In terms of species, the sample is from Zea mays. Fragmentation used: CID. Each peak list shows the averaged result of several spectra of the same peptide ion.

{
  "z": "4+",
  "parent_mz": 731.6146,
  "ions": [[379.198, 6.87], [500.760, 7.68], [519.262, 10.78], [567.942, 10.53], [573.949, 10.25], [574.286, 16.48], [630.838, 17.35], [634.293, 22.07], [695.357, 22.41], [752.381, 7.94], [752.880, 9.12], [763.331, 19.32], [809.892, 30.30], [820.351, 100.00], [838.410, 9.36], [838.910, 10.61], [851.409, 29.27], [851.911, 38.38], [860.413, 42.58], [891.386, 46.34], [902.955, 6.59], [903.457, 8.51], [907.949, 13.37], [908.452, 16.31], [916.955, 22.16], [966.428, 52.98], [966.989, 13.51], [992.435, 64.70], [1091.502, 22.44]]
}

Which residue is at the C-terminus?
R (arginine).

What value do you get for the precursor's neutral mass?
With 1.00728 as the proton mass, (m/z − 1.00728) × 4 = 2922.429 Da.

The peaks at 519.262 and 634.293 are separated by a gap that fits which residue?
The step is 115.031; aspartate (D) has residue mass 115.027 and matches it.

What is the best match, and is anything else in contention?
GAHLGGVHGLTFLENDTLVTAGEDAC(cam)IR - 0.99

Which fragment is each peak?
| m/z | ion |
|---|---|
| 379.198 | internal AHLG |
| 500.760 | b11++ |
| 519.262 | y4 |
| 573.949 | b17+++ |
| 574.286 | b17+++ iso1 |
| 630.838 | b13++ |
| 634.293 | y5 |
| 695.357 | b14++ |
| 752.381 | b15++ |
| 752.880 | b15++ iso1 |
| 763.331 | y6 |
| 809.892 | b16++ |
| 820.351 | y7 |
| 851.409 | b17-H2O++ |
| 851.911 | b17-NH3++ |
| 860.413 | b17++ |
| 891.386 | y8 |
| 907.949 | b18-H2O++ |
| 908.452 | b18-NH3++ |
| 916.955 | b18++ |
| 992.435 | y9 |
| 1091.502 | y10 |

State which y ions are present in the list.
y4, y5, y6, y7, y8, y9 and y10.

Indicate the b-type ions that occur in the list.
b11, b13, b14, b15, b16, b17 and b18.

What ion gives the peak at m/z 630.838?
m/z 630.838 is b13++: the first 13 residues (GAHLGGVHGLTFL), charge 2+.

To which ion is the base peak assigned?
m/z 820.351: y7, the last 7 residues (GEDACIR), charge 1+.